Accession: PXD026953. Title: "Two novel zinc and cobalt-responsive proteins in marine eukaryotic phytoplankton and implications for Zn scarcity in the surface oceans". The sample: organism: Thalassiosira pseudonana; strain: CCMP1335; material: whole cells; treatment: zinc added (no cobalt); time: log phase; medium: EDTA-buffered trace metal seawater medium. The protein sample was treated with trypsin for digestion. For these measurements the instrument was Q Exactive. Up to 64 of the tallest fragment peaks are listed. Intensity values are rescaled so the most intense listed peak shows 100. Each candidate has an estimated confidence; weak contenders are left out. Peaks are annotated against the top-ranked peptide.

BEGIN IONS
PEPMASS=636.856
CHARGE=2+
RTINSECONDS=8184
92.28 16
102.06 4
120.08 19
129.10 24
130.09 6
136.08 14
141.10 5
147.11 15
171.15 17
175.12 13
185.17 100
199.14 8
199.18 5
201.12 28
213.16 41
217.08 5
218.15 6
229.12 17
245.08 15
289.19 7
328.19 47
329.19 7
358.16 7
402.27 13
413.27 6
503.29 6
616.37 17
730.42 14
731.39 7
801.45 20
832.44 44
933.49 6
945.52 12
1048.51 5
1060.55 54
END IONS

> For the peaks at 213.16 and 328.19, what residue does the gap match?
gap=115.03; residue=aspartate (D); residue mass=115.03

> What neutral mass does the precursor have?
1271.697 Da. Working: subtract the proton mass 1.00728 from the m/z, then multiply by 2.

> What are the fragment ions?
129.10 = y1-18; 130.09 = y1-17; 147.11 = y1; 185.17 = a2; 201.12 = y2-17; 213.16 = b2; 217.08 = internal TD; 218.15 = y2; 229.12 = internal LD; 289.19 = y3; 328.19 = b3; 402.27 = y4; 616.37 = y6; 731.39 = y7; 832.44 = y8; 945.52 = y9; 1060.55 = y10

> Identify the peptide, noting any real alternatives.
VLDITDDVLAAK
Posterior probability: 99%

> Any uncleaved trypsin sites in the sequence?
No.

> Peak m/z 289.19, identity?
Identity of m/z 289.19: y3 - the last 3 residues (AAK), charge 1+.

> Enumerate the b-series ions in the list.
b2 and b3.

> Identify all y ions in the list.
y1, y2, y3, y4, y6, y7, y8, y9 and y10.